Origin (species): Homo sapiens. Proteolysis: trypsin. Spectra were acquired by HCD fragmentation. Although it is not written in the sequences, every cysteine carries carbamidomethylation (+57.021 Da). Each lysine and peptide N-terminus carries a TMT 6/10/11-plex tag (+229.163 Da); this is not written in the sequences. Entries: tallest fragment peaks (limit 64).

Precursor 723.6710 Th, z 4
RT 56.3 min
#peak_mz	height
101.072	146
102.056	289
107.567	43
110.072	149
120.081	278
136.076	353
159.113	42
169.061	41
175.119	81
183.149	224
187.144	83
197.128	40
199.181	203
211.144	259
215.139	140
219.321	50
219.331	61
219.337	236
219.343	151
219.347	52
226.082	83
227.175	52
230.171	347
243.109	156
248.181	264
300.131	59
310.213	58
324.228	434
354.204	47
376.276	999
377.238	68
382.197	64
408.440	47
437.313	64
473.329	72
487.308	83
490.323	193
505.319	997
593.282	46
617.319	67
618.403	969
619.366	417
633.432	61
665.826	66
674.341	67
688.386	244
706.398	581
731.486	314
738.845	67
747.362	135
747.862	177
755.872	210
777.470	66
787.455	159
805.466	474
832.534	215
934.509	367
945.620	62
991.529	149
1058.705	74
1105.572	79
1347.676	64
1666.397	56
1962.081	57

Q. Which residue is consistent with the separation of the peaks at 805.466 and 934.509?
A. Here the gap is 129.043, a match for glutamate (E) with its residue mass of 129.043.

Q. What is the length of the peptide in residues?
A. 21 residues in total.

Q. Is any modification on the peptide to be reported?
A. Nope.

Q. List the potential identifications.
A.
#1 FLESVEGNQNYPLLLLTLLEK, firm

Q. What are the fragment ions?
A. 101.072 immonium Q, 102.056 immonium E, 120.081 immonium F, 136.076 immonium Y, 183.149 internal-PL-CO, 187.144 internal-LT-CO, 197.128 internal-LT-H2O, 199.181 internal-LL-CO, 211.144 internal-PL, 215.139 internal-LT, 227.175 internal-LL, 230.171 cleaved tag, 243.109 internal-NQ, 300.131 internal-GNQ, 324.228 internal-PLL, 376.276 y1, 377.238 b1, 437.313 internal-PLLL, 487.308 y2-H2O, 490.323 b2, 505.319 y2, 618.403 y3, 619.366 b3, 688.386 b4-H2O, 706.398 b4, 731.486 y4, 777.470 a5, 787.455 b5-H2O, 805.466 b5, 832.534 y5, 934.509 b6, 945.620 y6, 991.529 b7, 1058.705 y7, 1105.572 b8, 1347.676 b10

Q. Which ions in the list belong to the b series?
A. b1, b2, b3, b4, b5, b6, b7, b8 and b10.

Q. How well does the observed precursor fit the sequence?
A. The deviation from the calculated m/z of 723.6688 is +3.0 ppm.